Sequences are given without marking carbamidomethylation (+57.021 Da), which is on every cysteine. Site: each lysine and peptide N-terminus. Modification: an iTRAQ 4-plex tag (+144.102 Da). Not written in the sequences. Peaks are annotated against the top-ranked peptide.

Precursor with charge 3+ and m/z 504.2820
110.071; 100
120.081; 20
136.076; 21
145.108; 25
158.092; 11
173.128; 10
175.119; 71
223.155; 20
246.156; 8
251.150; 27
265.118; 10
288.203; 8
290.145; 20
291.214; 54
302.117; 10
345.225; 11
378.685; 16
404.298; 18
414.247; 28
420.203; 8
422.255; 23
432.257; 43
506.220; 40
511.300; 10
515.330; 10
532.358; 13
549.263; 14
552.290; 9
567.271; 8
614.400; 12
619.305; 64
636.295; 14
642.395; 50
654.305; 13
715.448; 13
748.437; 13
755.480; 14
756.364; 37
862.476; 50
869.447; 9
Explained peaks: 110.071 is imm H; 175.119 is y1; 619.305 is y5; 642.395 is b5; 432.257 is b3; 506.220 is y4; 756.364 is y6; 414.247 is b3-H2O; 251.150 is LH internal; 145.108 is tag ion; 290.145 is y2; 223.155 is LH-CO internal; 378.685 is y6(2+); 755.480 is b6; 614.400 is a5; 345.225 is b2; 158.092 is y1-NH3; 511.300 is b4-H2O; 869.447 is y7; 246.156 is b1
Proposed peptide: TVSPLLHLSEDR
Probability: 99%
Other contenders: none in contention
Modified residues: only the fixed ones; Elemental formula: C63[13C]3H111N18[15N]O21; Calculated mass: 1509.8273 Da; Error: -2.1 ppm; Cleavages seen: 9 of 11; From protein: B box and SPRY domain-containing protein (Bspry, Q80YW5); Location: 286-297; Species: Mus musculus; Neutral mass: 1509.824 Da; Stretches of unproven order: P4-L5, S9-E10

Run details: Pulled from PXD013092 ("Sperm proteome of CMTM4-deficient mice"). Biological source: Mus musculus. The sample: material: sperm; itraq mix: Cmtm4 knockout and wild type. Proteins were subjected to digestion with trypsin. Tandem mass spectra were obtained on Q Exactive.